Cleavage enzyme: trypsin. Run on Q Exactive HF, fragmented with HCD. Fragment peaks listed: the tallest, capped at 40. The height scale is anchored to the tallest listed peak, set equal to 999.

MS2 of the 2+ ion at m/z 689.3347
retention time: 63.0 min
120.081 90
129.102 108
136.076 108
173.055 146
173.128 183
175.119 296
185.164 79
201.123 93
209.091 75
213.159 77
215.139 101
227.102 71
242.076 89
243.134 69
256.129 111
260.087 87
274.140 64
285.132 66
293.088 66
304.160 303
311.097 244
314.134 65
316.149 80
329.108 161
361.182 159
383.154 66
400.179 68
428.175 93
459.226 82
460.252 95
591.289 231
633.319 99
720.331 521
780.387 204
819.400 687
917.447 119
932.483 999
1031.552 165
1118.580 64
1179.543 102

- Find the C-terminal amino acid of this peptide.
  R (arginine).

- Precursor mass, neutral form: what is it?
  It comes to 1376.655 Da, via (m/z − 1.00728) × 2.

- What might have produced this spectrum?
  GDSSVLVEMVGER
Conf.: very high
Other possibilities: none

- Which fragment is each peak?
  b2 173.06
y1 175.12
internal-VL-CO 185.16
internal-VL 213.16
b3-H2O 242.08
internal-SSV-H2O 256.13
b3 260.09
internal-SSV 274.14
y2 304.16
b4-H2O 329.11
y3 361.18
b5-H2O 428.18
internal-VEMV 459.23
y4 460.25
y5 591.29
y6 720.33
y7 819.40
y8 932.48
y9 1031.55
y10 1118.58
Further peaks fit a co-eluting peptide: TVDFHFLTDER [z=2] - b2 201.12, b3 316.15, y5 633.32, y6 780.39, y7 917.45, y9 1179.54